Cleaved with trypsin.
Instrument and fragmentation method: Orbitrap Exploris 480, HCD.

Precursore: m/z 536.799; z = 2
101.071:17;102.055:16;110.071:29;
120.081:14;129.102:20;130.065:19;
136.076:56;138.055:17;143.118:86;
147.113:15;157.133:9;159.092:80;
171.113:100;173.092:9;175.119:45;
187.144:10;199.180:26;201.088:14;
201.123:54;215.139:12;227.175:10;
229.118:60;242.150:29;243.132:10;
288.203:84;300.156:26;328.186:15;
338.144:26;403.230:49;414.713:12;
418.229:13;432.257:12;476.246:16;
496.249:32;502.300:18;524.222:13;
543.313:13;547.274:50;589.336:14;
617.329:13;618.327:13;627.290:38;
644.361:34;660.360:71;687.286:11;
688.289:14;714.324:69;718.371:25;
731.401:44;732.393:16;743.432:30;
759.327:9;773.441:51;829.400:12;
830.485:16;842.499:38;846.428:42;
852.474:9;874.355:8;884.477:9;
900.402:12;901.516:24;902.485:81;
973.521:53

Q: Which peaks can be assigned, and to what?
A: 147.113 y1 +K | 418.229 y4 +EAA | 547.274 y5 +E | 660.360 y6 +I | 773.441 y7 +L | 902.485 y8 +E | 973.521 y9 +A | 171.113 b2 +VA | 300.156 b3 +E | 129.102 y1-H2O | 201.123 y2-NH3 | 884.477 y8-H2O | 143.118 a2 | 102.055 E immonium

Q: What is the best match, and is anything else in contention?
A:
  VAELIEEAAK (confidence 99%)
Looks chimeric with: AEHWYADNDVDLR (3+), giving 175.119 y1 | 201.088 b2 | 288.203 y2 | 338.144 b3 | 403.230 y3 | 502.300 y4 | 524.222 b4 | 617.329 y5 | 687.286 b5